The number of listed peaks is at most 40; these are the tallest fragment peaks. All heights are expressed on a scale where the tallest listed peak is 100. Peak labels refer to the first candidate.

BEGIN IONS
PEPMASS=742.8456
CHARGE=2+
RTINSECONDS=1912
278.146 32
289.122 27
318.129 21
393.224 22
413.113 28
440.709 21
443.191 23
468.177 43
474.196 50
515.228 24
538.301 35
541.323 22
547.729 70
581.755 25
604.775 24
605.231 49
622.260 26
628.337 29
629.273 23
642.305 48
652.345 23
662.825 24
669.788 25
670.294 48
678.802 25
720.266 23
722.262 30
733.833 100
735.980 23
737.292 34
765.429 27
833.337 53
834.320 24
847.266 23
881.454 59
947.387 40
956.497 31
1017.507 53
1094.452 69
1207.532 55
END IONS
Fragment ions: 278.146 -> y2, 538.301 -> y4, 652.345 -> y5, 765.429 -> y6, 1017.507 -> y8, 642.305 -> y10^2+, 468.177 -> b5, 605.231 -> b6, 720.266 -> b7, 833.337 -> b8, 947.387 -> b9, 474.196 -> b9^2+, 1094.452 -> b10, 547.729 -> b10^2+, 1207.532 -> b11, 669.788 -> b12^2+, 733.833 -> prec-H2O^2+
Candidates, best first:
- GGSHEHDINFLMK | 0.99
Modifications: none
Formula: C64H97N19O20S
Calculated monoisotopic mass: 1483.6878 Da
Precursor mass error: -7.5 ppm
Matched intensity: 56%
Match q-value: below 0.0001
Specificity: one end was not made by the enzyme
Residues whose order the peaks leave open: G1-S3, H4-E5

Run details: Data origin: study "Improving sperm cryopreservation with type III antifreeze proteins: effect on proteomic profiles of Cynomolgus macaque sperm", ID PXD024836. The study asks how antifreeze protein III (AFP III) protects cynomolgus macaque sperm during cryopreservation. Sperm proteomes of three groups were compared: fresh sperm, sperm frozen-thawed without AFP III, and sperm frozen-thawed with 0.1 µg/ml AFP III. Sample conditions: organism: Macaca fascicularis; material: sperm. Digestion of the proteins employed trypsin. Instrument used: timsTOF Pro.